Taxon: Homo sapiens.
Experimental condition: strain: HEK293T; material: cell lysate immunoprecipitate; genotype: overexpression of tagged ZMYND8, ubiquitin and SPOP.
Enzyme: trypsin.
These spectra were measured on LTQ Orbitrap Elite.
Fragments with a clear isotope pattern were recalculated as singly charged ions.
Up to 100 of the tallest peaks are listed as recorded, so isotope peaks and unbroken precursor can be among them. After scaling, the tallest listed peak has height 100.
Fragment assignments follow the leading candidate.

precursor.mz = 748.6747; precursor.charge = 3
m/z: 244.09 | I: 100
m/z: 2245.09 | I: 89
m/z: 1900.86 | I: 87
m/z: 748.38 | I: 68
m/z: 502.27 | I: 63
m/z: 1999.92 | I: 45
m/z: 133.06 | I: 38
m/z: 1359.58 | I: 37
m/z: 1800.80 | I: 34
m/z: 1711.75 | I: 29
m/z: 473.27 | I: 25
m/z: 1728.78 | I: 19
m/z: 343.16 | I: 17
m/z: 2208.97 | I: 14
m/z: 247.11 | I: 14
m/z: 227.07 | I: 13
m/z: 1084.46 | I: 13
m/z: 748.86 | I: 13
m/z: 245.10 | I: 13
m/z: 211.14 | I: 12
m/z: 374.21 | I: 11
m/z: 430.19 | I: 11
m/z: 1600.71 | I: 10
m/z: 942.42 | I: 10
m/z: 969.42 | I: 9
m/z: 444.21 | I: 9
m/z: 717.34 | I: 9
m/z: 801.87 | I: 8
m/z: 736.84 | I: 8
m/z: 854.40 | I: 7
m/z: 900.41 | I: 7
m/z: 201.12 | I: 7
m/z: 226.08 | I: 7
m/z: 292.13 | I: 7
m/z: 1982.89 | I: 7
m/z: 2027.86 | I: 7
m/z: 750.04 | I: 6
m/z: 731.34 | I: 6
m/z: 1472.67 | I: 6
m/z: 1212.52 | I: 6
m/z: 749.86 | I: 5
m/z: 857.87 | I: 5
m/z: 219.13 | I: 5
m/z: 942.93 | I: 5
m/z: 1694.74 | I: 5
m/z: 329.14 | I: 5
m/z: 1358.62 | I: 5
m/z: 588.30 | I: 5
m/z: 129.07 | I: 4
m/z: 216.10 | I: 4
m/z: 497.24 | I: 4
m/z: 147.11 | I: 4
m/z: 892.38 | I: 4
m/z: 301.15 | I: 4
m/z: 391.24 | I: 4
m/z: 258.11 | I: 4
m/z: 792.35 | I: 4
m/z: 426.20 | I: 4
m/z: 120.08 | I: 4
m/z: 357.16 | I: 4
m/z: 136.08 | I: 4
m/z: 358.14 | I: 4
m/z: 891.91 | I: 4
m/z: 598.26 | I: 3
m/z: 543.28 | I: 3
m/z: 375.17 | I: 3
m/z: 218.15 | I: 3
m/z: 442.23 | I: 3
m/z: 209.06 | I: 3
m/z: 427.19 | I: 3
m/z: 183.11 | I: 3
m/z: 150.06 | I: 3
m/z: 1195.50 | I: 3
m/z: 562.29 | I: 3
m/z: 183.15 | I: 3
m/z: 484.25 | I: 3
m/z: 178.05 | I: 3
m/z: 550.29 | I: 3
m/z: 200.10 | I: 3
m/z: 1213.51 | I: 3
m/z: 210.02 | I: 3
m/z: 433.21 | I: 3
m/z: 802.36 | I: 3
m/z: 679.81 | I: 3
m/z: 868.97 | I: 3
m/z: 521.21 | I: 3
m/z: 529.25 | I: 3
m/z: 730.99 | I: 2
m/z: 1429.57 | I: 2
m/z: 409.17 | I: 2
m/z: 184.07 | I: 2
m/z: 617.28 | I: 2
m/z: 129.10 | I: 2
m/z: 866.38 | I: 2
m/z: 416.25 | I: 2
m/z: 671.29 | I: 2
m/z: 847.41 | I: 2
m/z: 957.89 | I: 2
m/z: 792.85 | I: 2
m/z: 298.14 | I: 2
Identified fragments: imm F 120.08, y1-H2O 129.10, y1 147.11, internal AQ 200.10, y2-NH3 201.12, a2 216.10, y2 218.15, b2-H2O 226.08, b2-NH3 227.07, b2 244.09, b2 M+1 245.10, internal TAQ 301.15, internal AQE 329.14, b3 343.16, y4 416.25, b4-H2O 426.20, b4-NH3 427.19, internal TAQE 430.19, internal AQEI 442.23, b4 444.21, y5 473.27, b5-H2O 497.24, y6 588.30, y12-H2O++ 671.29, y7 717.34, y13++ 736.84, y14-H2O++ 792.35, y14-H2O++ M+1 792.85, y8 854.40, y16-H2O++ 891.91, y17-H2O++ 942.42, y17-H2O++ M+1 942.93, y9 969.42, y10 1084.46, y11-NH3 1195.50, y11 1212.52, y12 1359.58, y13 1472.67, y15-H2O 1711.75, y16 1800.80, y18-H2O 1982.89
Likeliest peptide: DQVTAQEIFQDN[+0.9840]HEDGPTAK
Confidence: 99%
Competing matches: none
Molecular formula: C94H142N26O38
Explained intensity: 41%
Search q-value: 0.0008
Protein: X-ray repair cross-complementing protein 5 (XRCC5, P13010)
Precursor neutral mass: 2243.002 Da
Order taken from the database: D1-Q2, A5-E7, P17-T18